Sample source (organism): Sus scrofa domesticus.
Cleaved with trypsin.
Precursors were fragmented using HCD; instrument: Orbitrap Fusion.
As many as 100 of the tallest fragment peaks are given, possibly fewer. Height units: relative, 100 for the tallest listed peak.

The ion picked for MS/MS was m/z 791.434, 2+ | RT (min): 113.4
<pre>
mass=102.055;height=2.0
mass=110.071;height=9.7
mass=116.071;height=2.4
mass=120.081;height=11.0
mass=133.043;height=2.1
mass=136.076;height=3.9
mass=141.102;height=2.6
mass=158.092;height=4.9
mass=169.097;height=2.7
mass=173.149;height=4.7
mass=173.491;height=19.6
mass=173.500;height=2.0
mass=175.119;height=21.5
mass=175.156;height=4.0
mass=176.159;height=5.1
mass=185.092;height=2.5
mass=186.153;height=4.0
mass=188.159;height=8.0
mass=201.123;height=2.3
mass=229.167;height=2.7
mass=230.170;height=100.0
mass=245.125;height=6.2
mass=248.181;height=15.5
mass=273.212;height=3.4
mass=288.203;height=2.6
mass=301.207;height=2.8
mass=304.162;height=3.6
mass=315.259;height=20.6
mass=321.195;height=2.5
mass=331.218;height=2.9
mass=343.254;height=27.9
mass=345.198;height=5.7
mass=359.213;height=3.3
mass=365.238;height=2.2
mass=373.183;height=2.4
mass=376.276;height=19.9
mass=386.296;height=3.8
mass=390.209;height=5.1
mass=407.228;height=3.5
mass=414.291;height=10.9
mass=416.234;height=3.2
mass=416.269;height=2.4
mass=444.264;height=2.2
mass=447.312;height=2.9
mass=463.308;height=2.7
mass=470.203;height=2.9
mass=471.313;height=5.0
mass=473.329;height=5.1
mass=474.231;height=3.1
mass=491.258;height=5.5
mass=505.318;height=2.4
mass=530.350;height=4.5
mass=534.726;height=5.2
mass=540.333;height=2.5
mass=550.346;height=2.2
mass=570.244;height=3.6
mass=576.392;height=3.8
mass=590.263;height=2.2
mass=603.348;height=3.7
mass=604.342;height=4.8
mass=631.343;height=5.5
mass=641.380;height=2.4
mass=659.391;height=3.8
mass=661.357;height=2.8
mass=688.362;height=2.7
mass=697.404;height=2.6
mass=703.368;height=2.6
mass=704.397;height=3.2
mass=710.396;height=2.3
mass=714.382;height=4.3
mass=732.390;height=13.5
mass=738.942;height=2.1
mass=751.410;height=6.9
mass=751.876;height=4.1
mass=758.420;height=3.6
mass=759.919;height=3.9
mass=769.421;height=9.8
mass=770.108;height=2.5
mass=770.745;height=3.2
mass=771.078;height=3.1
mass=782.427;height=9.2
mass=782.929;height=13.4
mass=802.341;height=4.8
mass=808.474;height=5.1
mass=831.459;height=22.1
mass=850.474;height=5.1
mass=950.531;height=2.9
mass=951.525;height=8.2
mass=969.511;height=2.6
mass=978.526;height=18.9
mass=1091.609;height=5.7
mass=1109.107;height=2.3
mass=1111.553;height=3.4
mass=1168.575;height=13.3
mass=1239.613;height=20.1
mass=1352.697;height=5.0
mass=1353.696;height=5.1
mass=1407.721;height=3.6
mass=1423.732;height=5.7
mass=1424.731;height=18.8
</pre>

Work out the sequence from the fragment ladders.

With m/z 791.434 and charge 2+, the precursor has a neutral mass of 1580.853 Da.

The y ladder begins at 19.018 (water plus a proton) and is read from the C-terminus:
y1 175.119: +156.101 = R
y(n) 390.209: +215.090 = possibly N + T, or Q + S (order not shown)
y(n) 491.258: +101.049 = T
y(n) 604.342: +113.084 = L/I
y(n) 751.410: +147.068 = F
y(n) 850.474: +99.064 = V
y(n) 951.525: +101.051 = T
y(n) 1111.553: +160.028 = C(+57.02)
y(n) 1168.575: +57.022 = G
y(n) 1239.613: +71.038 = A
Delta mass, final y ion to intact peptide (MH+): 342.25 = L/I with the terminal +229.16

The b series is read from the N-terminus and starts from a proton (1.007):
b1 343.254: +342.247 = L/I with the terminal +229.16
b2 414.291: +71.037 = A
b3 471.313: +57.022 = G
b4 631.343: +160.030 = C(+57.02)
b5 732.390: +101.047 = T
b6 831.459: +99.069 = V
b7 978.526: +147.067 = F
b8 1091.609: +113.083 = L/I

Combined: (tmt)-LAGC(cam)TVFLT(215.090 Da)R. These steps give only the mass of each gap. L is written for L/I.

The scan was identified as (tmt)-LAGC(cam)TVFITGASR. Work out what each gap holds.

- GAS: calculated 215.091, observed 215.090
Whole peptide: calculated 1580.855 Da, measured 1580.853.

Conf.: near certain
Peak assignments:
imm F: 120.081
imm C(cam): 133.043
y1-NH3: 158.092
y1: 175.119
internal TV: 201.123
intact tag: 230.170
y2-NH3: 245.125
a1: 315.259
b1: 343.254
y4-NH3: 373.183
a2: 386.296
y4: 390.209
b2: 414.291
b3: 471.313
y5-NH3: 474.231
y5: 491.258
a4: 603.348
y6: 604.342
b4: 631.343
a5: 704.397
b5-H2O: 714.382
b5: 732.390
y7: 751.410
parent-H2O++: 782.427
parent-H2O++ isotope: 782.929
b6: 831.459
y8: 850.474
a7: 950.531
y9: 951.525
b7: 978.526
b8: 1091.609
y10: 1111.553
y11: 1168.575
y12: 1239.613